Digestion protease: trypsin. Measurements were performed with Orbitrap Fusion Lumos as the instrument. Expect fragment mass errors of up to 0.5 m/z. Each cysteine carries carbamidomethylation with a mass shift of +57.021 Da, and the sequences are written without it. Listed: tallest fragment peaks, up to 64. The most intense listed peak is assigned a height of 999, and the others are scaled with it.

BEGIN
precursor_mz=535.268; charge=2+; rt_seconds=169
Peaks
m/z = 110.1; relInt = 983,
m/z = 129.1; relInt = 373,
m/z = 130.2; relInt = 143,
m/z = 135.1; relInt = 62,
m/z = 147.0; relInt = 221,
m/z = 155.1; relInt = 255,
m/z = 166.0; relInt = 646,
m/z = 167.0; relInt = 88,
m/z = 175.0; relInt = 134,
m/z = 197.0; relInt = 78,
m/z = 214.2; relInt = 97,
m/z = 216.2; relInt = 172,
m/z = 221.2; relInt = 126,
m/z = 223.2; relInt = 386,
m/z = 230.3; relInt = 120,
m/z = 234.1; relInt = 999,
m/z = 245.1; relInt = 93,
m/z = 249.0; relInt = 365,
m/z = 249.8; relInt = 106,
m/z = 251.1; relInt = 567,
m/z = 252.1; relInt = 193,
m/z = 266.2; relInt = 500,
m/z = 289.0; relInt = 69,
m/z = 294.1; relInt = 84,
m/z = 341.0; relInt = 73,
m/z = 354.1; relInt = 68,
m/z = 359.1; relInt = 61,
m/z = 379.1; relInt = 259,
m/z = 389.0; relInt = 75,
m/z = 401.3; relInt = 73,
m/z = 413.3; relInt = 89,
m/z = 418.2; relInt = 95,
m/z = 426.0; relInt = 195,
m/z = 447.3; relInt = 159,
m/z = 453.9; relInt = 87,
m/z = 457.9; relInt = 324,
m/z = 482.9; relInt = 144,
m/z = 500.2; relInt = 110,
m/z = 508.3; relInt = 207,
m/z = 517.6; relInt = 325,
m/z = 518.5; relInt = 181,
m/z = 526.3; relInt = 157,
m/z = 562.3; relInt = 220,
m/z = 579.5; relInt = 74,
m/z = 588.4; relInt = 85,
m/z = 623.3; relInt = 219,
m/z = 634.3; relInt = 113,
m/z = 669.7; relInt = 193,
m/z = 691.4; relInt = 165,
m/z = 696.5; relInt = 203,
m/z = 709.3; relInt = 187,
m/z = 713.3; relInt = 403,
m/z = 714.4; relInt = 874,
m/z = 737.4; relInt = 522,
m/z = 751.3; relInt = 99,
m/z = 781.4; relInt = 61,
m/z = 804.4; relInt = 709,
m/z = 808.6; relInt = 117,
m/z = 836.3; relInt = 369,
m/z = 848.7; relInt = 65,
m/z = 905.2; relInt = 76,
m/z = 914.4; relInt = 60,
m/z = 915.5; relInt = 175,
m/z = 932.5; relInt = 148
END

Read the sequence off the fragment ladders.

Neutral mass 1068.521 Da (precursor m/z 535.268, 2+).

y series, read from the C-terminus, starting from water plus a proton (19.018):
y1 147.0: +128.0 = K/Q
y2 234.1: +87.1 = S
y4 447.3: +213.2 = possibly G + R, or N + V (order not shown)
y5 562.3: +115.0 = D
y6 691.4: +129.1 = E
y7 804.4: +113.0 = L/I
y8 932.5: +128.1 = K/Q
What remains between the final y ion and the whole peptide (MH+)? 137.0 = H

For the b series, read from the N-terminus and start from a proton (1.007):
b2 266.2: +265.2 = possibly H + K/Q (order not shown)
b3 379.1: +112.9 = L/I
b4 508.3: +129.2 = E
b5 623.3: +115.0 = D
b6 737.4: +114.1 = N
b7 836.3: +98.9 = V
End of the b ladder to MH+ - H2O: 215.2 = possibly K/Q + S, or N + T (order not shown)

Match: HQIEDNVSK, calculated mass 1068.520 Da. Caveat: nothing in these steps tells L from I or K from Q.

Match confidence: 0.99
Annotated peaks:
  129.1 y1-H2O
  147.0 y1
  216.2 y2-H2O
  234.1 y2
  249.0 b2-NH3
  266.2 b2
  379.1 b3
  447.3 y4
  508.3 b4
  526.3 prec-H2O++
  562.3 y5
  623.3 b5
  691.4 y6
  709.3 a6
  737.4 b6
  804.4 y7
  836.3 b7
  914.4 y8-H2O
  932.5 y8